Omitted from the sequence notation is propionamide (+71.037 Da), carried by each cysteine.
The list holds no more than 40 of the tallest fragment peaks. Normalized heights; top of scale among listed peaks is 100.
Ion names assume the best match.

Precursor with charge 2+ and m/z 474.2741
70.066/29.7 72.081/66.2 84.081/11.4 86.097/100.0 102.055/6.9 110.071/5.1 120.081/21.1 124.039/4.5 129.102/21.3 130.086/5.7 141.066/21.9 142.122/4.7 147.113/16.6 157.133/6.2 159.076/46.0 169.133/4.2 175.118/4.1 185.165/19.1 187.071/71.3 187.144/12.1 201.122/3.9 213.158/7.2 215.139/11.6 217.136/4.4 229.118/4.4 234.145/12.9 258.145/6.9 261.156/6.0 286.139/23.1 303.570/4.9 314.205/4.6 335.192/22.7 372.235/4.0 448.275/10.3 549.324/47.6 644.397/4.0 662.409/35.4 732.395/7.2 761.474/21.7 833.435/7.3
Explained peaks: 147.11 y1 +K | 234.15 y2 +S | 335.19 y3 +T | 448.28 y4 +L | 549.32 y5 +T | 662.41 y6 +I | 761.47 y7 +V | 187.07 b2 +GE | 286.14 b3 +V | 129.10 y1-H2O | 130.09 y1-NH3 | 644.40 y6-H2O | 372.24 y7-H2O++ | 159.08 a2 | 258.15 a3 | 185.17 int. VI-CO | 187.14 int. IT-CO | 201.12 int. EV-CO | 213.16 int. VI | 215.14 int. IT | 229.12 int. EV | 314.21 int. VIT | 72.08 imm. V | 84.08 imm. K-NH3 | 86.10 imm. L/I | 102.06 imm. E
Assignment: GEVITLTSK
Confidence in the match: 99%
Modified residues: none
Chemical formula: C41H74N10O15
Precursor mass error: +0.1 ppm
Intensity explained: 82%
Backbone bonds with an ion: 7 of 8
Protein match: Dihydropyrimidinase (DPYS, E1BFN6)
Position in protein: 532-540
Protein's organism: Bos taurus
Observed mass: 946.534 Da

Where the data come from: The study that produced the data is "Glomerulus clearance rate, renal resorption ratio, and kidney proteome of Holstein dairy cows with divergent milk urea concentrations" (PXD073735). Source organism: Bos taurus. The sample: strain: German Holstein; material: kidney cortex and medulla; medium: total mixed ration, 15% crude protein. The peptides come from proteins digested with trypsin. Instrument = Q Exactive HF.